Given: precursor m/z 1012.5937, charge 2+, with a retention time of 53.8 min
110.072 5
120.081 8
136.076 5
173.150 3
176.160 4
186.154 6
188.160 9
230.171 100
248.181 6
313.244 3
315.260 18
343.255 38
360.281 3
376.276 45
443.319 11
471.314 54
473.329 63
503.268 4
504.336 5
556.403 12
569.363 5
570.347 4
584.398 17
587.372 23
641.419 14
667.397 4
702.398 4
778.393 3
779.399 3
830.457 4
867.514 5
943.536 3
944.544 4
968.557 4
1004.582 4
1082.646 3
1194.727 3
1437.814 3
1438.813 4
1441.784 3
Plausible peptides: {"(tmt)-LQLGPETLLQDNPK(tmt)": 0.99}
Modified residues: a TMT 6/10/11-plex tag on the N-terminus and a TMT 6/10/11-plex tag on K14
Calculated mass: 2023.1719 Da
Bonds covered: 12 of 13
Source protein: Alpha-methylacyl-CoA racemase (Amacr, O09174)
Protein positions: 87-100
Organism: Mus musculus
Observed mass: 2023.173 Da
Interpreted peaks: 230.171 is cleaved tag; 473.329 is y2; 471.314 is b2; 376.276 is y1; 343.255 is b1; 587.372 is y3; 315.260 is a1; 584.398 is b3; 641.419 is b4; 556.403 is a3; 443.319 is a2; 867.514 is b6; 569.363 is y3-H2O; 968.557 is b7; 1438.813 is b11 13C; 830.457 is y5; 702.398 is y4; 570.347 is y3-NH3; 1437.814 is b11; 1194.727 is b9; 943.536 is y6

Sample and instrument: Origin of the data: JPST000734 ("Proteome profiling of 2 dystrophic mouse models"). The sample was taken from Mus musculus. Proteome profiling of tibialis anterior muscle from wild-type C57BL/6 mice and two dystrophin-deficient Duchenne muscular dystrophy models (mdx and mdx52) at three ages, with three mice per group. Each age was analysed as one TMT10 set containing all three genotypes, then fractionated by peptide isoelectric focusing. Recorded for this sample: strain: C57BL/6 background; material: tibialis anterior muscle; health: mixed: healthy and Duchenne muscular dystrophy models; time: 80 weeks of age; multiplexed genotypes: wild type, mdx, mdx52 (3 mice each); fraction: IEF fraction 40. Cleavage enzyme: trypsin. Tandem mass spectra were obtained on Q Exactive by means of HCD fragmentation.